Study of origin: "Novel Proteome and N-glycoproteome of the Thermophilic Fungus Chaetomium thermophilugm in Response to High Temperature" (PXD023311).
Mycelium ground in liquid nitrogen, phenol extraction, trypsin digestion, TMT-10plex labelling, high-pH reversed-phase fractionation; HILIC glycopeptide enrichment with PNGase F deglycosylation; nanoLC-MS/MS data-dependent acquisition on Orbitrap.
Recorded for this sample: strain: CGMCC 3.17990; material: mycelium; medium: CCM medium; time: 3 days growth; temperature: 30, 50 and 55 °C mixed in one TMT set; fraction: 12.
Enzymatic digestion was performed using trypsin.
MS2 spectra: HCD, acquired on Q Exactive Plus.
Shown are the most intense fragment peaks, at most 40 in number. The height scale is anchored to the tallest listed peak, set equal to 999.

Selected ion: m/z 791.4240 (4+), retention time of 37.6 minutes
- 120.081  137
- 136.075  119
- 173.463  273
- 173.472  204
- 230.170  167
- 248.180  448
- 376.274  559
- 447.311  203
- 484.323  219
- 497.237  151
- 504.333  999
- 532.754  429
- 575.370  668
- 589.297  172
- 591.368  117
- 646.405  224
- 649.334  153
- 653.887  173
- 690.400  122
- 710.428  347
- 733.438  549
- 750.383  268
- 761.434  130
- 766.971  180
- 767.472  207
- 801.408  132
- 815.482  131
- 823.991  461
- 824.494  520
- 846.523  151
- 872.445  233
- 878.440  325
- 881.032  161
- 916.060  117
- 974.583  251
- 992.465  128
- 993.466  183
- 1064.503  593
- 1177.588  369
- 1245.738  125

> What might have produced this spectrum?
(tmt)-TSGSSTQN(deam)ALISYFMVGTLGAISAAGAK(tmt), 0.98

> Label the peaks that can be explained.
imm(F) at 120.081, imm(Y) at 136.075, cleaved tag at 230.170, y(1) at 376.274, y(2) at 447.311, y(3) at 504.333, y(4) at 575.370, y(5) at 646.405, b(5) at 649.334, y(6) at 733.438, b(6) at 750.383, y(7) at 846.523, b(7) at 878.440, y(9) at 974.583, b(8) at 993.466, b(9) at 1064.503, b(10) at 1177.588, y(12) at 1245.738